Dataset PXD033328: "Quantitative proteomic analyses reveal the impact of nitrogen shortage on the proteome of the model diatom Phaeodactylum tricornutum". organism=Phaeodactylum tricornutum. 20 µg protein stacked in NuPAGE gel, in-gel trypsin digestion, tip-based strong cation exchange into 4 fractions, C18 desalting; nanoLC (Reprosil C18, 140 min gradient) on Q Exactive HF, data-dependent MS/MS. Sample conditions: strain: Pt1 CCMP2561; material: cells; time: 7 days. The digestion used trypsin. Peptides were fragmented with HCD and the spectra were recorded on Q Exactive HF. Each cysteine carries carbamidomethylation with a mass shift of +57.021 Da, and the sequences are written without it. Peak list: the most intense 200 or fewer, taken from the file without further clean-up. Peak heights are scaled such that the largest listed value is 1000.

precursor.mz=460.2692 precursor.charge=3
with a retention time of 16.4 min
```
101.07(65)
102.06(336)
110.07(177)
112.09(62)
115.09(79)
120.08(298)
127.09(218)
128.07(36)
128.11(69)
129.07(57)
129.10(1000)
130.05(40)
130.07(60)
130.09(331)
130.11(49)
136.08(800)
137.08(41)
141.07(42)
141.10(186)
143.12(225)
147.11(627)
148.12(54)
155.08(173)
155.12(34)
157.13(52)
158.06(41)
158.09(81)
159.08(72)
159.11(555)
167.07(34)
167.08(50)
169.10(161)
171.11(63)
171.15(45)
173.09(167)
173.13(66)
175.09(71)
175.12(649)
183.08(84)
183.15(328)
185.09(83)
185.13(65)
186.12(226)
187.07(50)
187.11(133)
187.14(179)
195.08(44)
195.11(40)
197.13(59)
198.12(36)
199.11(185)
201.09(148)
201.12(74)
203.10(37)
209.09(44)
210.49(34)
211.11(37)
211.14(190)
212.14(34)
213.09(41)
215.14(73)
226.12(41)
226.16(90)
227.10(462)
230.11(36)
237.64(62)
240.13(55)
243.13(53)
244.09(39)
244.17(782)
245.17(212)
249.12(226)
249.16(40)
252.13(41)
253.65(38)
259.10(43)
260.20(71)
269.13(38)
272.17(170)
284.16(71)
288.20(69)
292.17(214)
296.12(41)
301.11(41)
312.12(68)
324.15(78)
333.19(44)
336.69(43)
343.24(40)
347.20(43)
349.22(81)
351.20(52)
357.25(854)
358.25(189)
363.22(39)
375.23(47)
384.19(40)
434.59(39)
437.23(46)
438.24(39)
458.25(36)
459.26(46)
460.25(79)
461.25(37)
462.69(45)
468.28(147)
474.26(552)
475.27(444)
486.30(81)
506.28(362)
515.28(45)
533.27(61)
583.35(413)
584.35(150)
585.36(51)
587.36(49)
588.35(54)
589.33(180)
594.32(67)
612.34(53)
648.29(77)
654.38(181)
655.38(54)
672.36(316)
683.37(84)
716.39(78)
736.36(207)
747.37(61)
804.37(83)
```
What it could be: {"KKEPEIAPEPIK": "99%"}
Formula: C63H107N15O19
Calculated monoisotopic mass: 1377.7868 Da
Share of listed intensity explained: 28%
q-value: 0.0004
From protein: Cathepsin propeptide inhibitor domain-containing protein (PTTT1_LOCUS478, A0A8J9SWT6)
Protein's organism: Phaeodactylum tricornutum
Precursor neutral mass: 1377.786 Da
Interpreted peaks:
y_1 147.11
y_2 260.20
y_3 357.25
y_4 486.30
y_5 583.35
y_5++ 292.17
y_6 654.38
b_2++ 129.10
b_5 612.34
b_6++ 363.22
y_1-NH3 130.09
y_4-H2O 468.28
y_7-H2O++ 375.23
b_5-H2O 594.32
PEP internal 324.15
imm. E 102.06
y_1 isotope 148.12
y_3 isotope 358.25
y_5 isotope 584.35
y_5 2nd isotope 585.36
y_6 isotope 655.38